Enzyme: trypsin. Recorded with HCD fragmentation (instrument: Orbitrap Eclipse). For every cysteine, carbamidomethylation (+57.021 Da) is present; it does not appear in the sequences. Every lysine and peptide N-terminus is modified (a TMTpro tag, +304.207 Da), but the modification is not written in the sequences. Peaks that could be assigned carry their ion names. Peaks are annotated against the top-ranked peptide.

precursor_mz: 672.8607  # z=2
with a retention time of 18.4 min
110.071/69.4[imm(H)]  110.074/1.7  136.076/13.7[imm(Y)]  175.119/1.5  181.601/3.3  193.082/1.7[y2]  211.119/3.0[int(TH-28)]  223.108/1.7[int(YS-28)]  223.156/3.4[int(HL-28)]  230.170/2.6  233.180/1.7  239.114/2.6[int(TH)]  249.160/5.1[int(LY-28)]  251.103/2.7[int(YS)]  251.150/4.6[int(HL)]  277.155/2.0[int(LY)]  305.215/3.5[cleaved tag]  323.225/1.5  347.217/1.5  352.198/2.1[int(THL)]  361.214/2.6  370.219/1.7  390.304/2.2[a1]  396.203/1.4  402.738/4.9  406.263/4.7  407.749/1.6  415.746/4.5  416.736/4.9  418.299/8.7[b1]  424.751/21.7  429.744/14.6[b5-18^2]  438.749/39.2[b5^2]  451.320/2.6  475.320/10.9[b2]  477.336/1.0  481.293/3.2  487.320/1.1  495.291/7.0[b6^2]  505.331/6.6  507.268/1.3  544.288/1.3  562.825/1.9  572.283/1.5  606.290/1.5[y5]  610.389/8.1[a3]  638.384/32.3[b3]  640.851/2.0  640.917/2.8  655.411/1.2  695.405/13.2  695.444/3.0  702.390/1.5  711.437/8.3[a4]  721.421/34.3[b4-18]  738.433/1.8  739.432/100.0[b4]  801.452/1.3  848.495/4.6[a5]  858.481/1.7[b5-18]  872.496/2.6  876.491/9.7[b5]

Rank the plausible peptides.
LGYTHLYSS
How sure: very high

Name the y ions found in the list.
y2 and y5.

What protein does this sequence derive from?
Dolichyl-diphosphooligosaccharide--protein glycosyltransferase 48 kDa subunit (Ddost, O54734), residues 382 to 390.

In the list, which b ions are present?
b1, b2, b3, b4, b5 and b6.

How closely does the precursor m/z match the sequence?
A theoretical m/z of 672.8596 puts the error at +1.7 ppm.